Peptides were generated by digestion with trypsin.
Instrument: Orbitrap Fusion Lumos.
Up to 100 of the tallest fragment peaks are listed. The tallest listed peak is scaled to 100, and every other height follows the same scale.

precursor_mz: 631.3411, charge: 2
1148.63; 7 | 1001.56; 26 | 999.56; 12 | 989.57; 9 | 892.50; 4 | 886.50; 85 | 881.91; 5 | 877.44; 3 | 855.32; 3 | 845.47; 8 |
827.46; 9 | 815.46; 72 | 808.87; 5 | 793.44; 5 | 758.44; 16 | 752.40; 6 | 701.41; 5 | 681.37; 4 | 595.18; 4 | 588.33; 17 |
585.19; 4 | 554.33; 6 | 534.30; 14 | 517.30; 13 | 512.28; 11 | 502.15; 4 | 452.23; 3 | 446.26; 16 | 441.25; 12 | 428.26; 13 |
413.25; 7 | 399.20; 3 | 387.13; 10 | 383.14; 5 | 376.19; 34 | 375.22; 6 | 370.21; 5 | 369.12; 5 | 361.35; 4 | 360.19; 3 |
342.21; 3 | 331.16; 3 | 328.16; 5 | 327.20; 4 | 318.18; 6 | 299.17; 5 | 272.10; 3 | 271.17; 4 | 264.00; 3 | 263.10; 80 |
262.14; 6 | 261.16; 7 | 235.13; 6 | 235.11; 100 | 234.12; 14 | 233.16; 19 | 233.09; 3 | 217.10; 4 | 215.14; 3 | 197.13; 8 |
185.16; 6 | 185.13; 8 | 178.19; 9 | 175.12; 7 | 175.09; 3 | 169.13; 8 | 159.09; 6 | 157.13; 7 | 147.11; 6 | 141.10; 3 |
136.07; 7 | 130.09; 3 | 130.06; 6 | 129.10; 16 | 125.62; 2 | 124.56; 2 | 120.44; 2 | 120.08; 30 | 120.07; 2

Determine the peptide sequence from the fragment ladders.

A precursor at m/z 631.3411 with charge 2+ means a neutral mass of 1260.668 Da.

y series read C-terminus first; origin at water plus a proton (19.018):
y1 147.11: +128.09 = K
y2 262.14: +115.03 = a mass that would fit D
y3 375.22: +113.08 = L/I
y4 446.26: +71.04 = A
y5 517.30: +71.04 = A
y6 588.33: +71.03 = A
y7 701.41: +113.08 = L/I
y8 758.44: +57.03 = G
y9 815.46: +57.02 = G
y10 886.50: +71.04 = A
Interval from the last y ion to the full peptide (MH+): 375.17 = a gap (residues unknown)

From a start of one proton (1.007), the b ions read from the N-terminal end:
b2 263.10: +262.09 = a gap consistent with D + F, or M + M
b3 376.19: +113.09 = L/I

Together the steps give <gap 262.09>LAGGLAAAL<gap 115.03>K, with each open stretch written as its mass. Read L as L or I.

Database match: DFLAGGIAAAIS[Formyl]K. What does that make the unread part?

262.09 Da is DF, whose residues add up to 262.095.
115.03 Da is S[Formyl], whose residues add up to 115.027.
Its calculated mass is 1260.671 Da, and the precursor gives 1260.668.

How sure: 90%
Peak assignments:
| m/z | ion |
|---|---|
| 120.08 | immonium F |
| 129.10 | y1-H2O+ |
| 130.09 | y1-NH3+ |
| 147.11 | y1+ |
| 157.13 | internal-LA-CO |
| 185.13 | internal-LA |
| 233.16 | internal-FL-CO |
| 235.11 | a2+ |
| 261.16 | internal-FL |
| 262.14 | y2+ |
| 263.10 | b2+ |
| 299.17 | internal-LAGG |
| 327.20 | internal-IAAA |
| 375.22 | y3+ |
| 376.19 | b3+ |
| 446.26 | y4+ |
| 517.30 | y5+ |
| 588.33 | y6+ |
| 701.41 | y7+ |
| 758.44 | y8+ |
| 815.46 | y9+ |
| 886.50 | y10+ |